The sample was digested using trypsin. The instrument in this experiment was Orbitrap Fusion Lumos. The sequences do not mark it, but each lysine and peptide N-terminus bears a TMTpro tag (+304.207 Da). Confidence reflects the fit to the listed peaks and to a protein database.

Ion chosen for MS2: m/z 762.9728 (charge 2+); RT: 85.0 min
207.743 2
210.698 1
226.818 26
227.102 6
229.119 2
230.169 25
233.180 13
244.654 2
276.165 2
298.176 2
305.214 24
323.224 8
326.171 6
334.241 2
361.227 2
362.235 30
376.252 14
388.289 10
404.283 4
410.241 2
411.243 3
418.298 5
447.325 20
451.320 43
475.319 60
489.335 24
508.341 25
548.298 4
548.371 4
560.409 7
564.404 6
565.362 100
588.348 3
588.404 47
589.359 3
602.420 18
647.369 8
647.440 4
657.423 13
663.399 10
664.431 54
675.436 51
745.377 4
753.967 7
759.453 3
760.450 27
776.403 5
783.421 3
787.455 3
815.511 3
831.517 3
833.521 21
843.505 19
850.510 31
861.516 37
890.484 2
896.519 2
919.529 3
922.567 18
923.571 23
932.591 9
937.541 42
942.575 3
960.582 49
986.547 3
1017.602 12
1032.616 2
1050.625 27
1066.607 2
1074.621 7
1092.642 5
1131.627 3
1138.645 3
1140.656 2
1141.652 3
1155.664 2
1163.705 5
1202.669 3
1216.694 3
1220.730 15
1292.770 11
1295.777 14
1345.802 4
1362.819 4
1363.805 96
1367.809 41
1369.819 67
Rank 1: GILSWVGGK (confidence 0.99)
Mass error: -0.7 ppm
Bonds covered: 8 of 8
Precursor neutral mass: 1523.931 Da
Order taken from the database: none
Assigned peaks:
305.214  cleaved tag
334.241  a1
362.235  b1
447.325  a2
451.320  y1
475.319  b2
508.341  y2
560.409  a3
565.362  y3
588.404  b3
647.440  a4
657.423  b4-H2O
664.431  y4
675.436  b4
753.967  parent-H2O^2
833.521  a5
843.505  b5-H2O
850.510  y5
861.516  b5
919.529  y6-H2O
932.591  a6
937.541  y6
942.575  b6-H2O
960.582  b6
1017.602  b7
1032.616  y7-H2O
1050.625  y7
1074.621  b8
1163.705  y8